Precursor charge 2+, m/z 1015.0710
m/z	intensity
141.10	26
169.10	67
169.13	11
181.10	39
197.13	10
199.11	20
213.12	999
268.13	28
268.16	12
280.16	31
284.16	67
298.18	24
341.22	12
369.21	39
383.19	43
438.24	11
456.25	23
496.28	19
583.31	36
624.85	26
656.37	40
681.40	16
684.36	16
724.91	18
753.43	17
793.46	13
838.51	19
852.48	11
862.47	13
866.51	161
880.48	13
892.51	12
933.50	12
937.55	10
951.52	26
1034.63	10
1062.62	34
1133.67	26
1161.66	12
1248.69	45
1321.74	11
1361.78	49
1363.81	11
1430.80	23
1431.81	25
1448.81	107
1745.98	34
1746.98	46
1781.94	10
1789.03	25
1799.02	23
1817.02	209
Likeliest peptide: KIGAATNPIPVADISPTVAPP [secure, 99%]
Molecular formula: C92H153N23O28
Precursor mass error: +0.9 ppm
Matched intensity: 90%
Backbone bonds with an ion: 10 of 20
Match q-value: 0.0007
Precursor neutral mass: 2028.127 Da
Cleavage: one end was not made by the enzyme
Annotation:
int(AP-CO) 141.10
int(AP) 169.10
int(PV-CO) 169.13
int(PT-H2O) 181.10
int(PV) 197.13
int(PT) 199.11
y2 213.12
int(PVA) 268.16
int(ISP-H2O) 280.16
y3 284.16
int(ISP) 298.18
int(PTVA) 369.21
int(PVAD) 383.19
int(PVADI) 496.28
int(PVADIS) 583.31
b13++ 624.85
b7 656.37
b14++ 681.40
b15++ 724.91
b8 753.43
a9 838.51
b9 866.51
a11 1034.63
b11 1062.62
b12 1133.67
b13 1248.69
b14 1361.78
b15-H2O 1430.80
b15-H2O M+1 1431.81
b15 1448.81
b18 1745.98
b18 M+1 1746.98
b19-H2O 1799.02
b19 1817.02

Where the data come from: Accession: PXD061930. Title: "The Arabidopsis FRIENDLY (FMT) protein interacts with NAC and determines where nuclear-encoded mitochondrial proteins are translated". Material from Arabidopsis thaliana was analysed. The study asks which proteins are near the Arabidopsis FRIENDLY (FMT) protein during translation, using TurboID proximity labelling. Seedlings expressing Turbo-FMT or the Turbo-YFP control were labelled with biotin, with or without prior cycloheximide to block translation. Biotinylated proteins were purified and identified by LC-MS/MS. Experimental condition: material: seedlings; time: 8 days growth, 6 h biotin labelling; medium: liquid medium; extract: streptavidin-purified biotinylated proteins, on-bead trypsin digest. Protein cleavage by trypsin. MS used: Q Exactive Plus.